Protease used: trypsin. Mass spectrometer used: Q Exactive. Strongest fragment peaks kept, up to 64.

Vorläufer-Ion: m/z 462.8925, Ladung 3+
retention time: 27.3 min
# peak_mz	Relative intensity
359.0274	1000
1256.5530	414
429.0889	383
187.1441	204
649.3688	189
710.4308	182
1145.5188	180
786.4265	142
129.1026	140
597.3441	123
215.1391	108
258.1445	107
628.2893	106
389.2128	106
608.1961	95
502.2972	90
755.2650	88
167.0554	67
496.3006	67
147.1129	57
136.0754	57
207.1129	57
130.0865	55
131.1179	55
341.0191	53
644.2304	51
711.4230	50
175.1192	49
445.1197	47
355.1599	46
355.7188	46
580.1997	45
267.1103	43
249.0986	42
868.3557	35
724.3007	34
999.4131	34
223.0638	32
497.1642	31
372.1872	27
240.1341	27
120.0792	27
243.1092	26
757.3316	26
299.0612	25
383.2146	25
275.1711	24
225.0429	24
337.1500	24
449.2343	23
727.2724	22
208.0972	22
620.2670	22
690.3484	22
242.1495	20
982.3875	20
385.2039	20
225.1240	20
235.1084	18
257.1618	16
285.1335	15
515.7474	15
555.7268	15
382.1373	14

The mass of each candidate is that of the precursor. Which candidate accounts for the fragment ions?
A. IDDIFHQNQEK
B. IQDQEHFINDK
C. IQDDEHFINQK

Result: C, IQDDEHFINQK. How many b and y ions match? 1 for A, 4 for B and 9 for C.

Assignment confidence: 0.99
Annotated peaks:
1256.5530  y10-NH3
649.3688  y5
1145.5188  y9
786.4265  y6
129.1026  y1-H2O
258.1445  y2-NH3
628.2893  y10-H2O^2
389.2128  y3
502.2972  y4
147.1129  y1
130.0865  y1-NH3
868.3557  b7-NH3
497.1642  internal DDEH
372.1872  y3-NH3
120.0792  immonium F
275.1711  y2
449.2343  y7-H2O^2
242.1495  b2
385.2039  y6-NH3^2
225.1240  b2-NH3
257.1618  y2-H2O
515.7474  y8^2
382.1373  internal DEH